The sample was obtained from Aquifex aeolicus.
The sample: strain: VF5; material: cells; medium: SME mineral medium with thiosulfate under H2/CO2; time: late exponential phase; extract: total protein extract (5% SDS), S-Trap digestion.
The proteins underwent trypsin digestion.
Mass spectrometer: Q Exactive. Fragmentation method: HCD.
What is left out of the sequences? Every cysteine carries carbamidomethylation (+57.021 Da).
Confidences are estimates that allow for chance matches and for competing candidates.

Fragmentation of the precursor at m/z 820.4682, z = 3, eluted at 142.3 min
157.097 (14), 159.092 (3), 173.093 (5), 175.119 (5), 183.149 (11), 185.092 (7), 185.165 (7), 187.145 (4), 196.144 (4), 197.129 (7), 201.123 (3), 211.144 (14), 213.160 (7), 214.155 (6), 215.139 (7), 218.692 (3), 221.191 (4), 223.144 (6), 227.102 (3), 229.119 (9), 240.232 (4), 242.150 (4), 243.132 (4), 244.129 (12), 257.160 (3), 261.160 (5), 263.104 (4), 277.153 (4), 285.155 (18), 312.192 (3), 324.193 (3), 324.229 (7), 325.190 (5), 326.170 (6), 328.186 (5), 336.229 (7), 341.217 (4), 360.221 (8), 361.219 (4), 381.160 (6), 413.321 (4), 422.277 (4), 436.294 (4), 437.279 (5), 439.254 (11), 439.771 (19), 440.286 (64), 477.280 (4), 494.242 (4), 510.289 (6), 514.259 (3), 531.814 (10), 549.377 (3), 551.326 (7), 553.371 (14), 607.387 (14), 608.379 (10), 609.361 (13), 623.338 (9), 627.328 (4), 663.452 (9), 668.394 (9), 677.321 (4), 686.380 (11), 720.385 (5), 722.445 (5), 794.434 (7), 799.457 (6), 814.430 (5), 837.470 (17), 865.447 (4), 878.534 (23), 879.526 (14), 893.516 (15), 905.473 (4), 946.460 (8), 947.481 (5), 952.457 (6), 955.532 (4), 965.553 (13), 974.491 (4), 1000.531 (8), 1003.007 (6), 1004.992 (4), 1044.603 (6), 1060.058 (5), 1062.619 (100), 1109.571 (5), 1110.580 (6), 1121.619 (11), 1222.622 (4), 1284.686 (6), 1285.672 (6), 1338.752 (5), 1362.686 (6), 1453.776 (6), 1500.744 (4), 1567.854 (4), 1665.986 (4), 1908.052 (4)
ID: GVQPLLDAVIDYLPSPIDLPPVK, probability 99%
Monoisotopic mass: 2458.3723 Da
Matched intensity: 57%
Backbone bonds with an ion: 12 of 22
Organism: Aquifex aeolicus
Precursor neutral mass: 2458.383 Da
Residues the ladder does not order: G1-V2, P4-L6, D7-A8, I10-D11, P14-S15, P16-I17, P20-K23
Peak labels: 440.286 y4, 553.371 y5, 668.394 y6, 878.534 y8, 439.771 y8^2+, 1062.619 y10, 531.814 y10^2+, 1338.752 y12, 157.097 b2, 285.155 b3, 608.379 b6, 794.434 b8, 893.516 b9, 1121.619 b11, 1284.686 b12, 422.277 y4-H2O, 1044.603 y10-H2O, 477.280 b5-H2O, 257.160 a3, 183.149 internal PL-CO, 185.092 internal PS, 185.165 internal VI-CO, 197.129 internal PV, 201.123 internal LD-CO, 211.144 internal PL, 213.160 internal VI, 229.119 internal LD, 277.153 internal YL, 324.229 internal PLL, 325.190 internal VQP, 326.170 internal PID, 328.186 internal VID, 439.254 internal PLLD, 510.289 internal PLLDA, 609.361 internal PLLDAV, 623.338 internal PSPIDL